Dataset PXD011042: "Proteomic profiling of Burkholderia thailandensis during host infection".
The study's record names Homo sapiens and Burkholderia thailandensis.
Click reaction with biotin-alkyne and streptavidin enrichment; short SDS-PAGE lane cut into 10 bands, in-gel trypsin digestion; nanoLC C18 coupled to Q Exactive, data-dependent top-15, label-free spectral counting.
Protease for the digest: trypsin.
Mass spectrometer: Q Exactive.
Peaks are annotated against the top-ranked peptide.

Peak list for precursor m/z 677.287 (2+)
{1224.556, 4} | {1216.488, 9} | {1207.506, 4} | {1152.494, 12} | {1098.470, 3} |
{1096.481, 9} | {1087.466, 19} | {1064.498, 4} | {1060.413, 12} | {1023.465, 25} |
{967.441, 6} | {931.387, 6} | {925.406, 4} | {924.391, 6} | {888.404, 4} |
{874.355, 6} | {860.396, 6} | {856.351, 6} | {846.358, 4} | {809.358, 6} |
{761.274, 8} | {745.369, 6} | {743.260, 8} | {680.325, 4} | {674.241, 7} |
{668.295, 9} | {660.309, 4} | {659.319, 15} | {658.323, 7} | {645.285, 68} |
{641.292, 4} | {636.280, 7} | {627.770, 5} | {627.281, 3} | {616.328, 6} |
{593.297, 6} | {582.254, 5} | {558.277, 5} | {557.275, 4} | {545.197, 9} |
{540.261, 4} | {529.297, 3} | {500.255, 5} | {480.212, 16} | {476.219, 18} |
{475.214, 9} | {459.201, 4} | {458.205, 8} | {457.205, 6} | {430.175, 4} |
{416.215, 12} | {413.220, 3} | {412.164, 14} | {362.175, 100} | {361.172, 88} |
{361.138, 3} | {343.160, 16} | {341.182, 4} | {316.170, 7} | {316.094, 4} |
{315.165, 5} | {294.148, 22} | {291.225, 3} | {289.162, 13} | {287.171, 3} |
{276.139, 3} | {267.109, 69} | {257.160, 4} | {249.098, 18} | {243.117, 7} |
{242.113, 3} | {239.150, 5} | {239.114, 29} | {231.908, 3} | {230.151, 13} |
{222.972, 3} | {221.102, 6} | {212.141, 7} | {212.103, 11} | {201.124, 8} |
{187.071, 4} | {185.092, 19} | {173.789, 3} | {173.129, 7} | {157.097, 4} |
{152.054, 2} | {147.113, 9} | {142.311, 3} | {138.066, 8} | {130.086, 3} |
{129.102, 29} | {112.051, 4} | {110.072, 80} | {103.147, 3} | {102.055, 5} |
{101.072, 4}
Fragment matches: 110.072 -> H immonium, 267.109 -> b2+, 645.285 -> prec-CH4SO++, 129.102 -> y1-H2O+, 239.114 -> a2+, 1023.465 -> y9-CH4SO+, 294.148 -> y2+, 1087.466 -> y9+, 249.098 -> b2-H2O+, 480.212 -> y4+, 412.164 -> b3-H2O+, 230.151 -> y2-CH4SO+, 416.215 -> y4-CH4SO+, 1060.413 -> b9+, 545.197 -> b4+, 1216.488 -> y10+, 147.113 -> y1+, 761.274 -> b6+, 743.260 -> b6-H2O+, 674.241 -> b5+, 931.387 -> b8+, 745.369 -> y7-CH4SO+, 924.391 -> y8+, 809.358 -> y7+, 616.328 -> y6-CH4SO+, 860.396 -> y8-CH4SO+, 874.355 -> b7+, 856.351 -> b7-H2O+, 593.297 -> y5+, 102.055 -> E immonium, 680.325 -> y6+, 430.175 -> b3+, 846.358 -> a7+, 276.139 -> y2-H2O+, 529.297 -> y5-CH4SO+, 130.086 -> y1-NH3+
Rank 1: HEYDESIGEM[+15.9949]K
ID confidence: secure
Formula: C56H84N14O23S
Calculated mass: 1352.5554 Da
Cleavages seen: 10 of 10
Protein: Bacterioferritin (bfr, A0AAW9CXP3)
Taxon: Burkholderia thailandensis
Precursor neutral mass: 1352.559 Da
Residues whose order the peaks leave open: none